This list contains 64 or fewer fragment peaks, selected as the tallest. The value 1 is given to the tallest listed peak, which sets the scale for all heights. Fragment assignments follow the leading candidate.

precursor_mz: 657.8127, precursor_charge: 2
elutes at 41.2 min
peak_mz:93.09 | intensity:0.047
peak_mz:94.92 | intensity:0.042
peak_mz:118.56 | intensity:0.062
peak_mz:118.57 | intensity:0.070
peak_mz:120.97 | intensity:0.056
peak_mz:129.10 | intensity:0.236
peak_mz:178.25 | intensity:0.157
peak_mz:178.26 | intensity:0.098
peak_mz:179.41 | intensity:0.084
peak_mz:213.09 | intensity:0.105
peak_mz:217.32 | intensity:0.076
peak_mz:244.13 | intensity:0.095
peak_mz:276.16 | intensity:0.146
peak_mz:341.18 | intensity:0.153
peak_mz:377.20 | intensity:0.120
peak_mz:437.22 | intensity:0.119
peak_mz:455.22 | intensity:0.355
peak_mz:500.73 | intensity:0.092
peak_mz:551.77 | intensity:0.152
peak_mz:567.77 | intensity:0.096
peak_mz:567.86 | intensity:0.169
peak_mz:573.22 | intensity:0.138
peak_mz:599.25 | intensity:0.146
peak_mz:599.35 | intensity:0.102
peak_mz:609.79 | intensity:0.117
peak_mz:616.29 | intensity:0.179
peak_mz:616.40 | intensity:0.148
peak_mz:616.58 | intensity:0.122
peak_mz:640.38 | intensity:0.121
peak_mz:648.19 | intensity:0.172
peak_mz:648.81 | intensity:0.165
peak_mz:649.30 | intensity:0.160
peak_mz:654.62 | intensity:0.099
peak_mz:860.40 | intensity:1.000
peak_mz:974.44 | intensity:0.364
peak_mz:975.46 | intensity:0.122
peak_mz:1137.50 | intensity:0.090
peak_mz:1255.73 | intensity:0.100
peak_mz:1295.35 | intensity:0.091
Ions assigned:
- 276.16: y2 +EK
- 860.40: y8
- 974.44: y9 +N
- 551.77: y10(2+) +K
- 213.09: b2 +PD
- 341.18: b3 +K
- 455.22: b4 +N
- 129.10: y1-H2O
- 437.22: b4-H2O
- 648.81: parent-H2O(2+)
- 649.30: parent-NH3(2+)
- 244.13: int. DK
Candidate peptides:
1) PDKNPSEEAAEK	more likely than not

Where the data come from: The sample: organism: Saccharomyces cerevisiae. Cleavage enzyme: trypsin. Fragmentation was carried out by HCD.